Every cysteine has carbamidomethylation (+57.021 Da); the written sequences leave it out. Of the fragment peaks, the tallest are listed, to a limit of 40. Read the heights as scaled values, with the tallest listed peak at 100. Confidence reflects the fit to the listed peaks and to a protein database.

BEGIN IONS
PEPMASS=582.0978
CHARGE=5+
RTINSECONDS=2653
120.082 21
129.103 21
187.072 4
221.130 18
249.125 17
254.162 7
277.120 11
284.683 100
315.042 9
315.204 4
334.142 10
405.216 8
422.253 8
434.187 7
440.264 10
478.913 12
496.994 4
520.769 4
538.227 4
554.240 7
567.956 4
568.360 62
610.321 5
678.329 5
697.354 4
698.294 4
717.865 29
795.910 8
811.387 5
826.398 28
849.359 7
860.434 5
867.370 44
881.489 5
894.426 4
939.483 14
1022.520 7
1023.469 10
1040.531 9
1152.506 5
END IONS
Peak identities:
mz,ion
315.204,y3
568.360,y5
284.683,y5²⁺
881.489,y8
717.865,y13²⁺
478.913,y13³⁺
795.910,y15²⁺
860.434,y16²⁺
610.321,b6
697.354,b7
826.398,b8
939.483,b9
1040.531,b10
520.769,b10²⁺
129.103,y1-H2O
1022.520,b10-H2O
678.329,b13-H2O²⁺
187.072,EG internal
221.130,TF-CO internal
249.125,TF internal
254.162,PR internal
277.120,FE internal
334.142,FEG internal
422.253,PRPA internal
554.240,PMTHS internal
120.082,F immonium
Peptide: KPPSEASELTFEGVPMTHSPTDPRPAK
Est. probability: 0.90
Modifications: none
Elemental formula: C127H200N34O42S
Theoretical neutral mass: 2905.4280 Da
Precursor error: +8.5 ppm
Explained intensity: 77%
Taxon: Homo sapiens
Measured neutral mass: 2905.453 Da

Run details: The sample is from Homo sapiens. Proteins were subjected to digestion with trypsin. MS/MS fragmentation: HCD.